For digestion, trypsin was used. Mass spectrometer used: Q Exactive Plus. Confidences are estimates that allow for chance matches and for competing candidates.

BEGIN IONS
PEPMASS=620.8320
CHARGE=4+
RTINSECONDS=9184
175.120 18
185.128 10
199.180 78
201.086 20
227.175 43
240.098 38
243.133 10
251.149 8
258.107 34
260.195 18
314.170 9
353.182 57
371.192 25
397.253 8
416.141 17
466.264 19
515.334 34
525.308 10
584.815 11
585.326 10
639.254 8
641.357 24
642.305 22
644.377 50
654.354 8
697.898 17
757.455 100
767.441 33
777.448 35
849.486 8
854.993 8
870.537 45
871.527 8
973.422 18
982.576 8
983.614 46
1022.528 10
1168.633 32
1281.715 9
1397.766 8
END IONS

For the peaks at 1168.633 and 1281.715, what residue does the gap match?
gap=113.082; residue=leucine or isoleucine (L/I); residue mass=113.084

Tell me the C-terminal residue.
K, that is, lysine.

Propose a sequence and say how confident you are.
- LIANDDMAELLLGESKLEQHLK	very strong

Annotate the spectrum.
ion	m/z
a2+	199.18
b2+	227.18
y2+	260.20
int(AEL)	314.17
int(LEQ-H2O)	353.18
int(LEQ)	371.19
y3+	397.25
int(ANDD)	416.14
y4+	525.31
y10++	584.82
y11++	641.36
b6+	642.31
y5+	654.35
y12++	697.90
y6+	767.44
b9+	973.42
y8+	982.58
y10+	1168.63
y11+	1281.72